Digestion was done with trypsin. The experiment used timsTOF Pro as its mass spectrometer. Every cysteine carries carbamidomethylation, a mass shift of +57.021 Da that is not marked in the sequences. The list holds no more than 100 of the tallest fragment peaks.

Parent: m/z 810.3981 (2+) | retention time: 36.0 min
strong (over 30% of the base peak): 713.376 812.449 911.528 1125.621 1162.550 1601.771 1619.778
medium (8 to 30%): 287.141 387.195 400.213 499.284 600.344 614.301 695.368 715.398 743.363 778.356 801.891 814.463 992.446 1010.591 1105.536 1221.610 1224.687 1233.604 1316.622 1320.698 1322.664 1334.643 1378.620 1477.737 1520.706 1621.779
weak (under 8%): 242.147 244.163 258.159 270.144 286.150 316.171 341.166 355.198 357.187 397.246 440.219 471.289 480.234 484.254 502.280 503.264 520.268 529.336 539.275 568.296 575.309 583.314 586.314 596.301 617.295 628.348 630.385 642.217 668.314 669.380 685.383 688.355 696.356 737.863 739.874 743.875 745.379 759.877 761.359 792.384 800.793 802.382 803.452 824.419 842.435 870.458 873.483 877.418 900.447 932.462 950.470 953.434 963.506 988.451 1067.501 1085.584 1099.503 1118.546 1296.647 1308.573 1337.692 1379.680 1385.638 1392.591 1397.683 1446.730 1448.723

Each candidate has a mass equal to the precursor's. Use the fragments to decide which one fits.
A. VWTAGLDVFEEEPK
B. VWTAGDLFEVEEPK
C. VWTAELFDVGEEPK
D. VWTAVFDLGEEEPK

Answer: A

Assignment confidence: 0.99
Ion assignments: 1619.778 [precursor], 1162.550 [y10], 778.356 [y6], 1334.643 [y12], 801.891 [precursor-NH3^2], 1233.604 [y11], 992.446 [y8], 743.363 [b7], 1520.706 [y13], 1316.622 [y12-H2O], 1105.536 [y9], 387.195 [b3], 600.344 [a6], 877.418 [y7], 355.198 [y3-H2O], 842.435 [b8], 628.348 [b6], 824.419 [b8-H2O], 286.150 [b2], 258.159 [a2], 1118.546 [b10], 440.219 [b4-H2O], 244.163 [y2], 242.147 [internal AGL], 617.295 [y11^2]